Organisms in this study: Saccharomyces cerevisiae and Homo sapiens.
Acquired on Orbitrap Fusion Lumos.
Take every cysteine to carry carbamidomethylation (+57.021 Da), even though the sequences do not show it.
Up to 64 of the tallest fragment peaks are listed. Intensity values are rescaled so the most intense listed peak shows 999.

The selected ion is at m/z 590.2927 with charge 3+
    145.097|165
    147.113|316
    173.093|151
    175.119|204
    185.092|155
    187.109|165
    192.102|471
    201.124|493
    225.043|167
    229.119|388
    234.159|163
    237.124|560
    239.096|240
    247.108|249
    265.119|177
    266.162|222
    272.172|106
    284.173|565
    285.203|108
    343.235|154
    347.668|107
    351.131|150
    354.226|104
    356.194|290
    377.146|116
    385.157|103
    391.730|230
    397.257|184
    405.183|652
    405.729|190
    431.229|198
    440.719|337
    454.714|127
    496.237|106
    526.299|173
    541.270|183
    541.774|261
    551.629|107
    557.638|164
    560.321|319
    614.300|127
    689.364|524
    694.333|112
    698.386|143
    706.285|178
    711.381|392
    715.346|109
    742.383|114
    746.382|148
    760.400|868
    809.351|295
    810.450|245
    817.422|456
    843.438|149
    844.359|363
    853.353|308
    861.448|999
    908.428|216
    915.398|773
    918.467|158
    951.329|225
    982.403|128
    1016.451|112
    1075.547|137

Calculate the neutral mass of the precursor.
1767.856 Da; that is (m/z − 1.00728) times 3.

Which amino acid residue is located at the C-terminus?
Lysine (K).

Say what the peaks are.
y7 = 861.448; y6 = 760.400; b6(2+) = 405.183; y2 = 284.173; y5 = 689.364; internal VT = 201.124; b6-H3PO4 = 711.381; y4 = 560.321; y1 = 147.113; b6 = 809.351; b6-H3PO4(2+) = 356.194; b7-H3PO4 = 810.450; y2-H2O = 266.162; b7 = 908.428; y7(2+) = 431.229; b7-H3PO4(2+) = 405.729; y3 = 397.257; internal TA-CO = 145.097; p-H3PO4(3+) = 557.638; b4-H3PO4(2+) = 234.159; internal TA = 173.093; y7-H2O = 843.438; y9 = 1075.547; b7(2+) = 454.714; y6-H2O = 742.383; b5 = 694.333; b2 = 285.203; b5(2+) = 347.668; b8-H2O(2+) = 496.237; b3-H3PO4 = 354.226

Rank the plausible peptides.
RKS(+79.97)LEDVTAEYIHK, probability 0.99

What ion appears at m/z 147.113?
You are looking at y1 at m/z 147.113, which corresponds to the last residue (K), charge 1+.

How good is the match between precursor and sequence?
+0.3 ppm, based on a calculated m/z of 590.2925.

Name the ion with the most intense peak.
The peak at m/z 861.448 belongs to y7, i.e. the last 7 residues (TAEYIHK), charge 1+.